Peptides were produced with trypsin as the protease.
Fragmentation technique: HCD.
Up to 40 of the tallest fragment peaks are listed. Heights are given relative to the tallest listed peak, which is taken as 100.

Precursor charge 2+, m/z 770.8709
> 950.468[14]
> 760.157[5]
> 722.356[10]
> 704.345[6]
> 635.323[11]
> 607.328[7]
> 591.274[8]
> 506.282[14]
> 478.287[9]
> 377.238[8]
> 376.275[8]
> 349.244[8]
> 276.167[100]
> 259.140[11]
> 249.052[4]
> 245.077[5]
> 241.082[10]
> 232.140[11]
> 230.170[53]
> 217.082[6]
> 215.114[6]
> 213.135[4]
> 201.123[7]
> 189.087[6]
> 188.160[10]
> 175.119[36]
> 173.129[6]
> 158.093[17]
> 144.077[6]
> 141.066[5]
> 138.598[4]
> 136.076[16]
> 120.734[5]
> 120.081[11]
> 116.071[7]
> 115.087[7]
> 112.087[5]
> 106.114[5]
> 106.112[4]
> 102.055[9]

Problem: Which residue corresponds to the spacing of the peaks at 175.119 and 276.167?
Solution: The residue matching the gap of 101.048 is threonine (T), residue mass 101.048.

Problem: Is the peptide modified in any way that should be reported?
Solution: Yes; a TMT 6/10/11-plex tag on the N-terminus.

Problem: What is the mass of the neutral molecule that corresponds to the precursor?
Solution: Multiplying (m/z − 1.00728) by 2 gives a neutral mass of 1539.727 Da.

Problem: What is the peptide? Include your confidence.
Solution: [TMT6plex]-FEESLDEADTR
Match probability: 0.99

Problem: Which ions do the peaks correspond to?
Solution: 276.167 [y2] | 230.170 [whole tag] | 175.119 [y1] | 158.093 [y1-NH3] | 506.282 [b2] | 950.468 [b6] | 635.323 [b3] | 120.081 [imm(F)] | 259.140 [y2-NH3] | 722.356 [b4] | 478.287 [a2] | 102.055 [imm(E)] | 377.238 [b1] | 349.244 [a1] | 591.274 [y5] | 607.328 [a3] | 201.123 [int. SL] | 704.345 [b4-H2O] | 217.082 [int. ES] | 173.129 [int. SL-CO] | 189.087 [int. ES-CO] | 112.087 [imm(R-NH3)] | 245.077 [int. DE]

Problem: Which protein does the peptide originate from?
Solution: Chromodomain-helicase-DNA-binding protein Mi-2 homolog (Mi-2, O97159), residues 566 to 576; number of other genes with the same peptide: 1.

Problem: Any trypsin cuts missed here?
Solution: None were missed.